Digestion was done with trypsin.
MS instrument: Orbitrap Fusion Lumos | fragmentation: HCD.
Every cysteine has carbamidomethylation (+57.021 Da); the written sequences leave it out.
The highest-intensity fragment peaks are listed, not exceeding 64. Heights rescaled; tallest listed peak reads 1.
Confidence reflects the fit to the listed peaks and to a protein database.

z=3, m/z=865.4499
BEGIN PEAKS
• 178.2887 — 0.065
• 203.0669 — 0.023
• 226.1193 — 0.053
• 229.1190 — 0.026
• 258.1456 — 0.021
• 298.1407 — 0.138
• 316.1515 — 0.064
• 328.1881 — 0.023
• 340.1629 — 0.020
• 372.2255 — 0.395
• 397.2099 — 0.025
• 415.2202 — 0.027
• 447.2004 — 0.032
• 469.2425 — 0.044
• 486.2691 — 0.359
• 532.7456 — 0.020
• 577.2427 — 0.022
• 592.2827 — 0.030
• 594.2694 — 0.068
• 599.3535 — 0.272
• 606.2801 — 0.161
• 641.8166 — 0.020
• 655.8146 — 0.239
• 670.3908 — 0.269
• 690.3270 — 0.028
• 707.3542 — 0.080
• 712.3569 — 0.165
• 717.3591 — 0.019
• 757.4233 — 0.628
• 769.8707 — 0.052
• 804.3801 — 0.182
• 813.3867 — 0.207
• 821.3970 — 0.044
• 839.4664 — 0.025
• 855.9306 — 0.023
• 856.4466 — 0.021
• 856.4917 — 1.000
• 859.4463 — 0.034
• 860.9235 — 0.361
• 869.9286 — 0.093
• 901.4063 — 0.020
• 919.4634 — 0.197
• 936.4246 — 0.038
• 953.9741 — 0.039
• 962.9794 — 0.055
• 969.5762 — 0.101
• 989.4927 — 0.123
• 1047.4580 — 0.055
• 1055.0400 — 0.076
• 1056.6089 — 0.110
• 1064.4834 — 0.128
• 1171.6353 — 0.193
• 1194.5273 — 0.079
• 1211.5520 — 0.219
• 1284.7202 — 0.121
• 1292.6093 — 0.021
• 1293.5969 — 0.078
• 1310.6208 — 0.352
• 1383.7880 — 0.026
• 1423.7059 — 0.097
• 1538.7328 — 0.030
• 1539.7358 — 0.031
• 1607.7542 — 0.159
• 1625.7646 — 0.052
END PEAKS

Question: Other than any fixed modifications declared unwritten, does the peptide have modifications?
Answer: None to report.

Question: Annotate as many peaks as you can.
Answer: 203.0669: internal DS; 226.1193: internal PQ; 229.1190: internal ID; 258.1456: y2-NH3; 298.1407: internal IDS-H2O; 316.1515: internal IDS; 328.1881: internal VID; 340.1629: internal NPQ; 372.2255: y3; 415.2202: internal VIDS; 447.2004: b4; 469.2425: y4-NH3; 486.2691: y4; 577.2427: b5-NH3; 594.2694: b5; 599.3535: y5; 670.3908: y6; 690.3270: b6-NH3; 707.3542: b6; 757.4233: y7; 821.3970: b7; 839.4664: y8-NH3; 856.4917: y8; 859.4463: p-H2O(3+); 936.4246: b8; 969.5762: y9; 1047.4580: b9-NH3; 1056.6089: y10; 1064.4834: b9; 1171.6353: y11; 1194.5273: b10-NH3; 1211.5520: b10; 1284.7202: y12; 1292.6093: b11-H2O; 1293.5969: b11-NH3; 1310.6208: b11; 1383.7880: y13; 1423.7059: b12; 1538.7328: b13; 1539.7358: b13 13C; 1607.7542: b14-H2O; 1625.7646: b14

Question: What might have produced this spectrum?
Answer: FGQNFLNDQFVIDSIVSAINPQK
Probability: 99%

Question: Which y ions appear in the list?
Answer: y3, y4, y5, y6, y7, y8, y9, y10, y11, y12 and y13.

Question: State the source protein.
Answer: Ribosomal RNA small subunit methyltransferase A (rsmA, Q8XA14), residues 15 to 37.

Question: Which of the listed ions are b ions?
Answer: b4, b5, b6, b7, b8, b9, b10, b11, b12, b13 and b14.